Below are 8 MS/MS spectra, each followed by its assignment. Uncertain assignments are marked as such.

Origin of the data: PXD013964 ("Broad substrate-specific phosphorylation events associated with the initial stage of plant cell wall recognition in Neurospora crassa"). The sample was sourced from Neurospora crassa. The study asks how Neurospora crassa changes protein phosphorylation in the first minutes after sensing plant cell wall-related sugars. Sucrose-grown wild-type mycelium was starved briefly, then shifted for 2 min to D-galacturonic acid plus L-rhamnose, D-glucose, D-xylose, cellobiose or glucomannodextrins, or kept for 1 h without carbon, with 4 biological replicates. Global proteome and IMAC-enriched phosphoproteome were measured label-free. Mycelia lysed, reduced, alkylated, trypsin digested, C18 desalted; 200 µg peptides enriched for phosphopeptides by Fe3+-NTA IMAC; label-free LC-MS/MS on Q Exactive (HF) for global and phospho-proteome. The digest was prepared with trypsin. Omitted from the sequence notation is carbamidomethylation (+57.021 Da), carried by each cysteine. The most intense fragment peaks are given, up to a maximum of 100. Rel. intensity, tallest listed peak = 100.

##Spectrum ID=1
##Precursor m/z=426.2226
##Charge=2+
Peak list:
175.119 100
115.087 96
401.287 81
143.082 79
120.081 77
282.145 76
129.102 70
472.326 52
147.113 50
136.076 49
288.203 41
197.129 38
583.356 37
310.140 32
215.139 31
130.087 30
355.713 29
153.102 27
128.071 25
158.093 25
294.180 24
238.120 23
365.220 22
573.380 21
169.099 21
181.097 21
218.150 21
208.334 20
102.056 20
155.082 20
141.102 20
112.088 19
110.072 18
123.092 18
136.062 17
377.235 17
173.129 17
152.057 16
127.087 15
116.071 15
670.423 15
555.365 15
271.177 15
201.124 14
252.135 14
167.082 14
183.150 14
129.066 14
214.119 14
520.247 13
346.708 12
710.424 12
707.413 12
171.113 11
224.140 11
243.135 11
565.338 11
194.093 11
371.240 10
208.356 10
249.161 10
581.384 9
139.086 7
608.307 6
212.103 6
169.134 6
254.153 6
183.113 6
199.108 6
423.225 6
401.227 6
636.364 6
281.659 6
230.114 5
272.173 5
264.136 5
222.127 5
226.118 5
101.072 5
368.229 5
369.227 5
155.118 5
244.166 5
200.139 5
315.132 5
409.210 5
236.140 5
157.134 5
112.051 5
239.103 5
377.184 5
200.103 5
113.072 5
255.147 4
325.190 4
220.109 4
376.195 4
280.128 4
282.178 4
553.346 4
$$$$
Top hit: T[Phospho]PTALLR
Estimated confidence: very high, 98%
Close rivals: n/a
Fragment assignments:
m/z 175.119: y1
m/z 288.203: y2
m/z 401.287: y3
m/z 472.326: y4
m/z 670.423: y6
m/z 158.093: y1-NH3
m/z 271.177: y2-NH3
m/z 555.365: y5-H2O
m/z 181.097: b2-H3PO4
m/z 282.145: b3-H3PO4
m/z 377.235: precursor-H3PO4(2+)
m/z 112.088: imm(R-NH3)

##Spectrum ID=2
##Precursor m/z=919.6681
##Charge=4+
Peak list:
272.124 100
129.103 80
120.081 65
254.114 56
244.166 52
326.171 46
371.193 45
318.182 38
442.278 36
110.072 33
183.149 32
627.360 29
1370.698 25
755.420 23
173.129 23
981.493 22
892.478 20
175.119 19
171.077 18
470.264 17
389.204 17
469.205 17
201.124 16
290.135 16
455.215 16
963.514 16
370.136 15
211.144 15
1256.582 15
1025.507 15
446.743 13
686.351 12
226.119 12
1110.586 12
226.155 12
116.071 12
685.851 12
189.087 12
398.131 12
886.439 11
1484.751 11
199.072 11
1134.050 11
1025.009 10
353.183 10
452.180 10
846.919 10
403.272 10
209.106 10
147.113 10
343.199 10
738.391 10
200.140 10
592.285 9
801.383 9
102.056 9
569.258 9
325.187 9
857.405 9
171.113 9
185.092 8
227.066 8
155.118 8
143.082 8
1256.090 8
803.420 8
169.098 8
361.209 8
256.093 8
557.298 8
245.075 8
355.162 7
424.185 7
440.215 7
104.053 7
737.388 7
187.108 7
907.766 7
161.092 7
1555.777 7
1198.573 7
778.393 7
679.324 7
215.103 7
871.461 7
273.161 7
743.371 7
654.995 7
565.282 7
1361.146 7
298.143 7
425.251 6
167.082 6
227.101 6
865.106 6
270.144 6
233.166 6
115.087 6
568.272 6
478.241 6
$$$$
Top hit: STTVVS[Phospho]EGNPLDESMSPTAHANPYFAHQGQPGLR
Estimated confidence: high, 95%
Close rivals: n/a
Fragment assignments:
m/z 175.119: y1
m/z 442.278: y4
m/z 627.360: y6
m/z 755.420: y7
m/z 892.478: y8
m/z 446.743: y8(2+)
m/z 963.514: y9
m/z 1110.586: y10
m/z 1370.698: y12
m/z 685.851: y12(2+)
m/z 1484.751: y13
m/z 1555.777: y14
m/z 778.393: y14(2+)
m/z 846.919: y15(2+)
m/z 981.493: y18(2+)
m/z 1025.009: y19(2+)
m/z 1134.050: y21(2+)
m/z 1198.573: y22(2+)
m/z 1256.090: y23(2+)
m/z 1361.146: y25(2+)
m/z 907.766: y25(3+)
m/z 189.087: b2
m/z 290.135: b3
m/z 389.204: b4
m/z 425.251: y4-NH3
m/z 738.391: y7-NH3
m/z 171.077: b2-H2O
m/z 272.124: b3-H2O
m/z 371.193: b4-H2O
m/z 470.264: b5-H2O
m/z 557.298: b6-H3PO4
m/z 857.405: b9-H3PO4
m/z 161.092: a2
m/z 361.209: a4
m/z 167.082: int(SP-H2O)
m/z 171.113: int(GL)
m/z 173.129: int(TV-CO)
m/z 183.149: int(PL-CO)
m/z 185.092: int(SP)
m/z 201.124: int(TV)
m/z 209.106: int(AH)
m/z 211.144: int(PL)
m/z 226.119: int(QP)
m/z 227.066: int(DE-H2O)
m/z 245.075: int(DE)
m/z 270.144: int(PTA)
m/z 325.187: int(NPL)
m/z 326.171: int(PLD)
m/z 440.215: int(NPLD)
m/z 455.215: int(PLDE)
m/z 478.241: int(PTAHA)
m/z 592.285: int(PTAHAN)
m/z 102.056: imm(E)
m/z 104.053: imm(M)
m/z 110.072: imm(H)
m/z 120.081: imm(F)
m/z 686.351: y12(2+) M+1
m/z 1025.507: y19(2+) M+1
m/z 1256.582: y23(2+) M+1

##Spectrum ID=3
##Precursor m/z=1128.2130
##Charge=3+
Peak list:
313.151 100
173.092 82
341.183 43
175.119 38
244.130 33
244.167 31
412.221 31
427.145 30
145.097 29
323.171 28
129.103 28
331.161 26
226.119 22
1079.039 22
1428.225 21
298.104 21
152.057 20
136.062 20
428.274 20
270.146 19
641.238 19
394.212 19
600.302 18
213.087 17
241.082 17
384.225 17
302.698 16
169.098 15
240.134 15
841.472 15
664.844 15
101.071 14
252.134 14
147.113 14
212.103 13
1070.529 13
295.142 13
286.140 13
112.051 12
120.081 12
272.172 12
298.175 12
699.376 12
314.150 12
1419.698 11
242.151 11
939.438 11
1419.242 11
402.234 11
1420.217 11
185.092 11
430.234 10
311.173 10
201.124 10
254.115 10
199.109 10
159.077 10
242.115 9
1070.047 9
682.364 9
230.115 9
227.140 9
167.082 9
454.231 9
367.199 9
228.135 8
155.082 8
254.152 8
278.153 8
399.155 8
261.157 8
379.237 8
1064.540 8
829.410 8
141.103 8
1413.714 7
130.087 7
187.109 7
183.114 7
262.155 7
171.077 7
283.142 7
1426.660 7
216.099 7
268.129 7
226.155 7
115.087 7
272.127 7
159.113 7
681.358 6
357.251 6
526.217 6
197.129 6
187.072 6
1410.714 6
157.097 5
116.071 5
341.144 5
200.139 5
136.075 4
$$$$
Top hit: TAASVPSSSLQVPSTQSSIQPQFDSLGSS[Phospho]PRR
Estimated confidence: moderate, 70%
Close rivals: TAASVPSSSLQVPSTQSSIQPQFDSLGS[Phospho]SPRR - very low, 10%; TAASVPSSSLQVPSTQSSIQPQFDS[Phospho]LGSSPRR - very low, 5%
These differ only in where the modification sits.
Fragment assignments (top candidate):
m/z 175.119: y1
m/z 428.274: y3
m/z 939.438: y8
m/z 1426.660: y12
m/z 173.092: b2
m/z 244.130: b3
m/z 331.161: b4
m/z 430.234: b5
m/z 1413.714: b15
m/z 841.472: y8-H3PO4
m/z 664.844: y12-H3PO4(2+)
m/z 1079.039: y20-H3PO4(2+)
m/z 1419.698: y26-H2O(2+)
m/z 1428.225: y27-H3PO4(2+)
m/z 155.082: b2-H2O
m/z 226.119: b3-H2O
m/z 313.151: b4-H2O
m/z 412.221: b5-H2O
m/z 145.097: a2
m/z 402.234: a5
m/z 212.103: int(AAS-H2O)
m/z 230.115: int(AAS)
m/z 268.129: int(PST-H2O)
m/z 286.140: int(PST)
m/z 600.302: int(PSSSLQ)
m/z 101.071: imm(Q)
m/z 120.081: imm(F)

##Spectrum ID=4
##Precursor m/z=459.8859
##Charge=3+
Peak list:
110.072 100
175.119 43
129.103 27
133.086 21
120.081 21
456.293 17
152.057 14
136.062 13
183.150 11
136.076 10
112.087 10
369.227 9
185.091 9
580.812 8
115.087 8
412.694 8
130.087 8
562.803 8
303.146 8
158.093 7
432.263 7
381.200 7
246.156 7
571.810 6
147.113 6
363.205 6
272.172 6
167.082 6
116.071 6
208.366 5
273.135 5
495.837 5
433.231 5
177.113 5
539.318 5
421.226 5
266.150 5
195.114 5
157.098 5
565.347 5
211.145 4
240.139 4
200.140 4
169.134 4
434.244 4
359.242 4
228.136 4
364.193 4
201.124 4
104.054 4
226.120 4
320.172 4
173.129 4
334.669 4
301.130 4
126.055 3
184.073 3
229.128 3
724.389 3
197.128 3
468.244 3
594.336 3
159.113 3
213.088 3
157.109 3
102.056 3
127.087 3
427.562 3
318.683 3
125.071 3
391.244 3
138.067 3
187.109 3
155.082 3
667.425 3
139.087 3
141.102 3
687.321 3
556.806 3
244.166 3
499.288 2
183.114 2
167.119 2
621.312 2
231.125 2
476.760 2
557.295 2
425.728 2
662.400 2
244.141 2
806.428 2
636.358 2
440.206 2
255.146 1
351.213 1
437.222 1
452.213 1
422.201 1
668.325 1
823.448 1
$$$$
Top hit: HYRPNSS[Phospho]PIAR
Estimated confidence: low, 60%
Close rivals: HYRPNS[Phospho]SPIAR - very low, 35%
These differ only in where the modification sits.
Fragment assignments (top candidate):
m/z 175.119: y1
m/z 246.156: y2
m/z 359.242: y3
m/z 456.293: y4
m/z 301.130: b2
m/z 668.325: b5
m/z 334.669: b5(2+)
m/z 157.109: y1-H2O
m/z 158.093: y1-NH3
m/z 229.128: y2-NH3
m/z 303.146: y5-H2O(2+)
m/z 823.448: y8-H3PO4
m/z 452.213: y8-H2O(2+)
m/z 571.810: y10-H3PO4(2+)
m/z 440.206: b3-NH3
m/z 273.135: a2
m/z 110.072: imm(H)
m/z 112.087: imm(R-NH3)
m/z 136.076: imm(Y)

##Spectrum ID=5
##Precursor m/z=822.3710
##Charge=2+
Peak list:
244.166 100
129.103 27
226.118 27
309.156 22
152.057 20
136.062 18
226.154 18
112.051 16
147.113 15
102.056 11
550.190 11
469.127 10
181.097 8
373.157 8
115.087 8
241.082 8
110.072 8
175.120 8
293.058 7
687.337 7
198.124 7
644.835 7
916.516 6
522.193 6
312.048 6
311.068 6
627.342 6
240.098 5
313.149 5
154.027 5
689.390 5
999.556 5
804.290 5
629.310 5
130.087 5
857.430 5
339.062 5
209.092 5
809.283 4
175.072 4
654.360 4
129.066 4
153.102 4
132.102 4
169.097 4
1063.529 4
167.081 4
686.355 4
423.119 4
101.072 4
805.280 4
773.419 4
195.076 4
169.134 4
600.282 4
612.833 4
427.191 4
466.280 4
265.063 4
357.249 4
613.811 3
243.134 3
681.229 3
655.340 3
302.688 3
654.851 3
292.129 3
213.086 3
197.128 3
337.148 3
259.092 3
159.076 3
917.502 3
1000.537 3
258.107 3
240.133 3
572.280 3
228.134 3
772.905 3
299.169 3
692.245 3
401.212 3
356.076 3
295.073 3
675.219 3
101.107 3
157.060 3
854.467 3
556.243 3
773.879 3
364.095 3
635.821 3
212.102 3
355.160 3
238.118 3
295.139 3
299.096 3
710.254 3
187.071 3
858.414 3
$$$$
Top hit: SST[Phospho]PQM[Oxidation]GGISGTSIPK
Estimated confidence: very high, 98%
Close rivals: n/a
Fragment assignments:
m/z 147.113: y1
m/z 244.166: y2
m/z 357.249: y3
m/z 689.390: y7
m/z 916.516: y10
m/z 1063.529: y11
m/z 644.835: y13(2+)
m/z 175.072: b2
m/z 129.103: y1-H2O
m/z 130.087: y1-NH3
m/z 226.154: y2-H2O
m/z 999.556: y11-CH4SO
m/z 612.833: y13-CH4SO(2+)
m/z 635.821: y13-H2O(2+)
m/z 686.355: y14-H3PO4(2+)
m/z 157.060: b2-H2O
m/z 258.107: b3-H3PO4
m/z 355.160: b4-H3PO4
m/z 228.134: int(GGI)
m/z 373.157: int(PQM[Oxidation])
m/z 600.282: int(PQM[Oxidation]GGI)
m/z 101.072: imm(Q)
m/z 101.107: imm(K)

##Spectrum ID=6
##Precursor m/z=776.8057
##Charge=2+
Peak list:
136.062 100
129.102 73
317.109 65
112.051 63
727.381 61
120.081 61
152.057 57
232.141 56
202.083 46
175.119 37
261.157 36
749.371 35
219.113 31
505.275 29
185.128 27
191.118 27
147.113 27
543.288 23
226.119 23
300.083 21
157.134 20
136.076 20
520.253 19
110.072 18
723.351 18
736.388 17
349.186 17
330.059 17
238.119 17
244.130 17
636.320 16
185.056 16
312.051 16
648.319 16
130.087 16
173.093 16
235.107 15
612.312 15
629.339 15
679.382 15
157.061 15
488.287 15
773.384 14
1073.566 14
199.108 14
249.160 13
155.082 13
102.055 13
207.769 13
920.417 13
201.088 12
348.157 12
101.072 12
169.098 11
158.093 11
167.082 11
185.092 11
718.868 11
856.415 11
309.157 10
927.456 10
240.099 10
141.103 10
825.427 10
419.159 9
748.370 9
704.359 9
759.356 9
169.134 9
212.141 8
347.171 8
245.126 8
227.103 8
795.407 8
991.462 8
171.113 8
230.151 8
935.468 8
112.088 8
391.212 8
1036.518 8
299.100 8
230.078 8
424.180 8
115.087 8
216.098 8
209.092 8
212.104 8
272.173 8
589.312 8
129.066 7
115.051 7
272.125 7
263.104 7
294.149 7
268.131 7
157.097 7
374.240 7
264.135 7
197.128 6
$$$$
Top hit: SNDFAM[Oxidation]S[Phospho]SENLNK
Estimated confidence: high, 95%
Close rivals: n/a
Fragment assignments:
m/z 147.113: y1
m/z 261.157: y2
m/z 374.240: y3
m/z 488.287: y4
m/z 704.359: y6
m/z 202.083: b2
m/z 317.109: b3
m/z 129.102: y1-H2O
m/z 130.087: y1-NH3
m/z 244.130: y2-NH3
m/z 773.384: y7-H3PO4
m/z 920.417: y8-H3PO4
m/z 991.462: y9-H3PO4
m/z 185.056: b2-NH3
m/z 299.100: b3-H2O
m/z 300.083: b3-NH3
m/z 102.055: imm(E)
m/z 120.081: imm(F)

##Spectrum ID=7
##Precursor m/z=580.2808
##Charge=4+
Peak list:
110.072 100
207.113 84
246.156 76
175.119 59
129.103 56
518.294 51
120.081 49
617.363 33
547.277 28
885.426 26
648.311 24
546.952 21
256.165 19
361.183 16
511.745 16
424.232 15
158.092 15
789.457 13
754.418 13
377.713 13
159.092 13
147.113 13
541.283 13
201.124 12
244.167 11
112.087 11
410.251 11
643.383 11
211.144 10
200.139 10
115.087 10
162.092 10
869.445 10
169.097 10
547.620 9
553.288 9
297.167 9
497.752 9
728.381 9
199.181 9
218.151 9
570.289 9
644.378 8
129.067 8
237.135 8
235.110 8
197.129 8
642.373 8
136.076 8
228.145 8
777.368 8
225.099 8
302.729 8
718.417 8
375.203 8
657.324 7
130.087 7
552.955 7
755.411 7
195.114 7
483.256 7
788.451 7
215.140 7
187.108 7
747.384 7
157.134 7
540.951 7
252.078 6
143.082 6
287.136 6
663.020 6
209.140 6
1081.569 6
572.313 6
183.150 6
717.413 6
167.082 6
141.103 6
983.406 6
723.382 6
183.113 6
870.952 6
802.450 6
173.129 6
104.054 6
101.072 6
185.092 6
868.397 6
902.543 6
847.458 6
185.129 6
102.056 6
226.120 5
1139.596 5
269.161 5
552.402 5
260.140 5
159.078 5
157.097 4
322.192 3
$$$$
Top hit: SFSS[Phospho]PRPPRSPPPTVTWDAR
Estimated confidence: low, 40%
Close rivals: SFSSPRPPRS[Phospho]PPPTVTWDAR - very low, 25%; SFS[Phospho]SPRPPRSPPPTVTWDAR - very low, 15%; another sequence or form - very low, 20%
These differ only in where the modification sits.
Fragment assignments (top candidate):
m/z 175.119: y1
m/z 246.156: y2
m/z 361.183: y3
m/z 648.311: y5
m/z 747.384: y6
m/z 1139.596: y10
m/z 570.289: y10(2+)
m/z 235.110: b2
m/z 158.092: y1-NH3
m/z 228.145: y2-H2O
m/z 1081.569: b10-H3PO4
m/z 541.283: b10-H3PO4(2+)
m/z 777.368: b14-H2O(2+)
m/z 207.113: a2
m/z 112.087: imm(R-NH3)
m/z 120.081: imm(F)
m/z 159.092: imm(W)

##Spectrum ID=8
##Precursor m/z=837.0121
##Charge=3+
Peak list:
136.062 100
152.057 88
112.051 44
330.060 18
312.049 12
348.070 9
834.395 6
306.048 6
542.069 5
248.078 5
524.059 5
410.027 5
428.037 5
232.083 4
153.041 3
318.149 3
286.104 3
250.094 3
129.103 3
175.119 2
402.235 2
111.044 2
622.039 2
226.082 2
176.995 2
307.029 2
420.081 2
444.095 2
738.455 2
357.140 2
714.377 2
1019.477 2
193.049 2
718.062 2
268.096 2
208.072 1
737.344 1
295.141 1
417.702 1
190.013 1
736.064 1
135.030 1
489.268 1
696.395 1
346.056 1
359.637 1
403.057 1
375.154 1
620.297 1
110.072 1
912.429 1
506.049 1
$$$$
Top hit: RES[Phospho]QHVNGEDEEGQPSTTASDR
Estimated confidence: low, 60%
Close rivals: another sequence or form - low, 40%
Fragment assignments:
m/z 175.119: y1
m/z 737.344: y7
m/z 834.395: y8
m/z 417.702: y8(2+)
m/z 1019.477: y10
m/z 359.637: b5(2+)
m/z 620.297: b5-H3PO4
m/z 110.072: imm(H)